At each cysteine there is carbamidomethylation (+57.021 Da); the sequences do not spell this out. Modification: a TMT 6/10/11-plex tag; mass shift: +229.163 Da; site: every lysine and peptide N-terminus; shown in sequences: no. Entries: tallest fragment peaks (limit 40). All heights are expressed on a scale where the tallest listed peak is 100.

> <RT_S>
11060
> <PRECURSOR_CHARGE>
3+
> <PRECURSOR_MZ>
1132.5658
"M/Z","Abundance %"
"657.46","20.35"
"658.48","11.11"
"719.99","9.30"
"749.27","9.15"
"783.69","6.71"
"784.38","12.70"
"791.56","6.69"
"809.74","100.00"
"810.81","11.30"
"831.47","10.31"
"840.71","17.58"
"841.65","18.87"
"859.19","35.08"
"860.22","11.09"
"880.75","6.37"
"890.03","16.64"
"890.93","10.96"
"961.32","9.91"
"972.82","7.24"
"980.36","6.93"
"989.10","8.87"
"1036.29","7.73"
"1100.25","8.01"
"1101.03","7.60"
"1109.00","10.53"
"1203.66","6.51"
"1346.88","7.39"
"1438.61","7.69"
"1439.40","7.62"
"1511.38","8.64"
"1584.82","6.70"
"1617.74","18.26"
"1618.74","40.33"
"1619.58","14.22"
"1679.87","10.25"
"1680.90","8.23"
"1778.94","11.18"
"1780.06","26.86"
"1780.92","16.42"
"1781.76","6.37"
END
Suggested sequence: QVS[Phospho]VTNDGSQLGALVPSECGDLSDPALK
Estimated confidence: 35%
Alternative assignments: QVSVTNDGS[Phospho]QLGALVPSECGDLSDPALK, probability 30%; QVSVT[Phospho]NDGSQLGALVPSECGDLSDPALK, probability 20%
The peaks do not settle the modification site.
Source protein: IQ motif and SEC7 domain-containing protein 1 (Iqsec1, Q8R0S2)
Location: 195-222
Precursor neutral mass: 3394.676 Da
Peak labels (top candidate): y4+ (657.46) | y4+ isotope (658.48) | b11++ (719.99) | b14-H3PO4++ (791.56) | y13++ (809.74) | b14-H2O++ (831.47) | b14++ (840.71) | y14++ (859.19) | y18++ (1036.29) | b21-H2O++ (1203.66) | b11+ (1438.61) | y13+ (1617.74) | b14+ (1679.87) | b15+ (1778.94)

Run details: Sample source (organism): Mus musculus. Sample conditions: material: striatum; treatment: L-DOPA; extract: phosphopeptide enrichment (Fe-NTA). The proteins were cleaved with trypsin. Measured on Orbitrap Fusion (CID). Fragments were measured at unit resolution, so match them within 0.5 m/z.